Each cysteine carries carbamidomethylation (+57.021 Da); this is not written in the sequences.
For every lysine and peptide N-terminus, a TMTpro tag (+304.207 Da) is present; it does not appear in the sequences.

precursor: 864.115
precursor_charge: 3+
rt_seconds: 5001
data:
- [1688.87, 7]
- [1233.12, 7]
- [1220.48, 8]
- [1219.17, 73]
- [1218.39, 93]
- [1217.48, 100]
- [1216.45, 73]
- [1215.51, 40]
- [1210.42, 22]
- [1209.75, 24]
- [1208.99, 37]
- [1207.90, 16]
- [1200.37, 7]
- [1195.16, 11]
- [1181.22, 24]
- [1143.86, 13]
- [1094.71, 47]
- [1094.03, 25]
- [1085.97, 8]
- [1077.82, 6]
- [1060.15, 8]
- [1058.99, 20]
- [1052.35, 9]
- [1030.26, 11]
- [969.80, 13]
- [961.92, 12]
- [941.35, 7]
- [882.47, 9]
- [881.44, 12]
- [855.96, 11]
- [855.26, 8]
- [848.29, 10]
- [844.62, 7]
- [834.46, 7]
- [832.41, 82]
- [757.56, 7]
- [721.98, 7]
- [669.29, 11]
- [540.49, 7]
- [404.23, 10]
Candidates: no peptide assigned
Measured neutral mass: 2589.323 Da

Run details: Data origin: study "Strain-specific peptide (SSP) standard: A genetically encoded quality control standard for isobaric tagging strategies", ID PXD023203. The sample was taken from Mus musculus. Conditions of this sample: material: liver; mixed channels: liver from 8 mouse strains (129S1/SvImJ, A/J, C57BL/6J, CAST/EiJ, NOD/ShiLtJ, NZO/HlLtJ, PWK/PhJ, WSB/EiJ). Proteins were proteolysed with trypsin. Instrument and fragmentation method: Orbitrap Eclipse, CID. MS2 resolution: low (0.5 m/z tolerance).